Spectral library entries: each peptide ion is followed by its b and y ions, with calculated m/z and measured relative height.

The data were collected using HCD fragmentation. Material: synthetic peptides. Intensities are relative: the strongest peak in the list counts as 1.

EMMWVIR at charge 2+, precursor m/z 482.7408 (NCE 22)
175.119[0.20][y1] 261.090[0.21][b2] 287.179[0.10][y4^2] 288.203[0.49][y2] 352.699[0.34][y5^2]
387.271[1.00][y3] 392.131[0.04][b3] 418.219[0.03][y6^2] 573.351[0.88][y4] 578.210[0.02][b4]
704.391[0.60][y5] 835.432[0.02][y6]

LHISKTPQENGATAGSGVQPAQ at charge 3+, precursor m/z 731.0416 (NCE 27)
147.076[0.32][y1] 218.114[0.14][y2] 251.150[0.17][b2] 315.166[1.00][y3] 364.234[0.10][b3]
443.225[0.05][y4] 451.266[0.02][b4] 579.361[0.03][b5] 638.836[0.02][b12^2] 680.409[0.06][b6]
689.360[0.03][b13^2] 724.878[0.04][b14^2] 753.389[0.03][b15^2] 796.905[0.04][b16^2] 825.416[0.16][b17^2]
874.950[0.18][b18^2] 905.520[0.01][b8] 938.979[0.32][b19^2] 1023.024[0.03][b21^2] 1034.563[0.02][b9]
1148.606[0.02][b10] 1276.664[0.02][b12] 1377.712[0.02][b13] 1448.749[0.02][b14]

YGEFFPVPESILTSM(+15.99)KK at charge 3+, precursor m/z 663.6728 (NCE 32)
147.113[0.05][y1] 221.092[0.36][b2] 275.208[0.03][y2] 350.135[0.34][b3] 422.243[0.02][y3]
462.265[0.01][y8^2] 497.203[0.13][b4] 509.275[0.07][y4] 526.786[0.01][y9^2] 575.313[1.00][y10^2]
610.323[0.16][y5] 624.847[0.07][y11^2] 644.271[0.08][b5] 673.373[0.35][y12^2] 723.407[0.15][y6]
741.324[0.04][b6] 746.908[0.27][y13^2] 820.442[0.03][y14^2] 836.491[0.04][y7] 840.393[0.04][b7]
913.474[0.03][y16^2] 923.523[0.14][y8] 1149.618[0.60][y10] 1248.687[0.01][y11] 1345.740[0.09][y12]

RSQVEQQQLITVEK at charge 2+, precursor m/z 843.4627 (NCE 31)
147.113[1.00][y1] 276.155[0.80][y2] 476.271[0.80][y4] 492.746[0.80][b8^2] 549.289[0.80][b9^2]
600.310[0.40][b5] 656.354[0.20][b11^2] 856.427[0.20][b7] 984.486[0.80][b8] 1097.570[0.80][b9]
1210.654[0.60][b10] 1311.702[0.20][b11] 1410.770[0.40][b12] 1539.812[0.20][b13]